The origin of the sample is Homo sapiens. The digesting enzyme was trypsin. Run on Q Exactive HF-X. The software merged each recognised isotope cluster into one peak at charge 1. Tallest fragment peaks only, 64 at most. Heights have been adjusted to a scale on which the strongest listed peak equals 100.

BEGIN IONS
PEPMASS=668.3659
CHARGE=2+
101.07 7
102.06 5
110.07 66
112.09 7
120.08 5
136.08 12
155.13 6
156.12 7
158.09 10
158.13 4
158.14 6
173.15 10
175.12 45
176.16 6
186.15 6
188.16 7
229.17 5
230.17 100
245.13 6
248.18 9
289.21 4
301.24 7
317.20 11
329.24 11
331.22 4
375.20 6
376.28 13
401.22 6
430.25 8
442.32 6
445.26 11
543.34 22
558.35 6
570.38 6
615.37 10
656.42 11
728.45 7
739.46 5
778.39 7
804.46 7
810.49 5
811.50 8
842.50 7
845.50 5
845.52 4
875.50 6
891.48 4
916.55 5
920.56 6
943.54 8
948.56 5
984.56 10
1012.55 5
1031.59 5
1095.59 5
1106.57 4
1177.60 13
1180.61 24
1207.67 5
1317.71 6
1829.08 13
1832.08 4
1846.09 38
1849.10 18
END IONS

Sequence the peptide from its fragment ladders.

Precursor neutral mass is 1334.717 Da (m/z 668.3659, charge state 2+).

y fragments, read from the C-terminus, starting with one water and one proton (19.018):
y1 175.12: +156.10 = R
y? 778.39: +603.27 = a gap, not read here
y? 891.48: +113.09 = L/I
Beyond the last y ion, up to the whole peptide (MH+): 444.24 = possibly N + T, or Q + S, after taking off the terminal +229.16

From the N-terminus, the b series, with one proton (1.007) as its origin:
b1 317.20: +316.19 = S with the terminal +229.16
b2 445.26: +128.06 = Q
b3 558.35: +113.09 = L/I
b4 615.37: +57.02 = G
b5 728.45: +113.08 = L/I
b6 842.50: +114.05 = N
b7 943.54: +101.04 = T
Subtract the last b ion from the whole peptide (MH+, less water): 374.17 = a gap, not read here

b 943.54 plus y 175.12 differs from the neutral mass plus two protons by 218.07 = possibly A + M(+15.99), or M + S

Sequence with mass gaps: [TMT6plex]-SQLGLNT(218.07 Da)R. Read L as L or I.

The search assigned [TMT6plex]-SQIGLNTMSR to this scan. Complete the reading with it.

The gap of 218.07 is MS, calculated 218.073.
Total: 1334.718 Da calculated, 1334.717 Da from the precursor.

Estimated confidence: confident, 99%
Peaks accounted for: 230.17 cleaved tag; 175.12 y(1); 445.26 b(2); 317.20 b(1); 158.09 y(1)-NH3; 615.37 b(4); 943.54 b(7); 728.45 b(5); 842.50 b(6); 778.39 y(7); 112.09 immonium R-NH3; 101.07 immonium Q; 245.13 y(2)-NH3; 558.35 b(3); 891.48 y(8); 289.21 a(1)